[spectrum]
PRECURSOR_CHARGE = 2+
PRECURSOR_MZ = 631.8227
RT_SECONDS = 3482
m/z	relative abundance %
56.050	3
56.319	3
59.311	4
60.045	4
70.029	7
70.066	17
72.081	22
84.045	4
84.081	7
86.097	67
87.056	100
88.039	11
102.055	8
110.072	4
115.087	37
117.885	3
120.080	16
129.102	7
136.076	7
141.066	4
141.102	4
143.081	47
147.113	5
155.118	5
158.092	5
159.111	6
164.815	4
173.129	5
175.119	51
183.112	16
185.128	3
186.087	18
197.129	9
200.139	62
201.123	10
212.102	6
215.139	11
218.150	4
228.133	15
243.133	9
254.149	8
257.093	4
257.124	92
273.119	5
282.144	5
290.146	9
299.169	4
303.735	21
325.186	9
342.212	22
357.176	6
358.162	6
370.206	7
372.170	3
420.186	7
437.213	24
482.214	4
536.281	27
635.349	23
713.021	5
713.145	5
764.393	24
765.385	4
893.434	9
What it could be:
#1 AANIEEVVFDR 0.99
Modifications: none; Molecular formula: C55H87N15O19; Cleavages seen: 9 of 10; Protein's organism: Fructobacillus tropaeoli
Peak assignments: 87.056 [imm N], 257.124 [b3], 86.097 [imm L/I], 200.139 [internal NI-CO], 175.119 [y1], 143.081 [b2], 115.087 [a2], 536.281 [y4], 437.213 [y3], 764.393 [y6], 635.349 [y5], 342.212 [a4], 72.081 [imm V], 186.087 [internal AN], 120.080 [imm F], 228.133 [internal NI], 88.039 [imm D], 215.139 [internal IE-CO], 243.133 [internal IE], 290.146 [y2], 893.434 [y7], 102.055 [imm E], 420.186 [y3-NH3], 370.206 [b4], 357.176 [internal NIE], 358.162 [internal EEV], 158.092 [y1-NH3], 273.119 [y2-NH3], 84.045 [imm E-H2O], 299.169 [internal ANI]

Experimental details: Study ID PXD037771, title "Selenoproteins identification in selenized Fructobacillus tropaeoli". The material is from Fructobacillus tropaeoli. Cell-free extract separated by SEC (Superdex 200) with ICP-MS detection of Se; main peak collected, reduced (DTT), alkylated (iodoacetamide), trypsin digested on filter; nanoLC C18 90 min gradient, Q Exactive HF MS/MS. The sample: strain: CRL 2034; material: cell-free extract; medium: MRSf; time: 24 h growth; extract: size-exclusion chromatography selenium peak fraction, trypsin digest. The enzyme used for digestion was trypsin. The fragmentation method was HCD, and the measurements were made on Q Exactive HF.